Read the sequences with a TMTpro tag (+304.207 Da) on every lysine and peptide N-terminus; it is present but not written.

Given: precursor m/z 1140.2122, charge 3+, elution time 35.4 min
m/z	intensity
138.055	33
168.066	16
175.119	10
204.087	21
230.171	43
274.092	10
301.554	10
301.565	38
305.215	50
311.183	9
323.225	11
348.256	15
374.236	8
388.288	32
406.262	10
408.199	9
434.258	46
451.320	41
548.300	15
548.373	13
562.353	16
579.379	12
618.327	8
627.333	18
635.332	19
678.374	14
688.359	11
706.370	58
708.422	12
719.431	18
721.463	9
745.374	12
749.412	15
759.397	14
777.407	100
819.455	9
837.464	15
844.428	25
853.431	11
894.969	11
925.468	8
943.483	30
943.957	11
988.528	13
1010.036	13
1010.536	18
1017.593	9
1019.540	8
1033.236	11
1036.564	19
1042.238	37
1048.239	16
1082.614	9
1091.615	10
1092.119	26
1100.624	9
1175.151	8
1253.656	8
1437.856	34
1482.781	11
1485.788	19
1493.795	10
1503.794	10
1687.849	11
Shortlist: {"ENSAAPS(ph)PGRPQS(ph)AS(ph)PAKEEQK": "fairly confident"}
Formula: C117[13C]21H230N33[15N]6O54P3
Precursor error: -1.2 ppm
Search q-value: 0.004
Protein: Paralemmin-1 (Palm, Q9Z0P4)
Taxon: Mus musculus
Neutral mass: 3417.615 Da
Residues the ladder does not order: P6-S15, P16-K18
Fragment assignments:
cleaved tag 305.215
internal PGR 311.183
a1 406.262
b1 434.258
y1 451.320
b2 548.300
y2-NH3 562.353
y2 579.379
b10-H3PO4^2 627.333
b3 635.332
a4 678.374
b4-H2O 688.359
b4 706.370
y3 708.422
y7^2 719.431
a5 749.412
b5-H2O 759.397
b5 777.407
y4-H2O 819.455
y4 837.464
b7-H3PO4 943.483
b10-H3PO4 1253.656
y7 1437.856

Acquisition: Sample source (organism): Mus musculus. The digest was prepared with trypsin. Spectra from Q Exactive HF, fragmentation method HCD.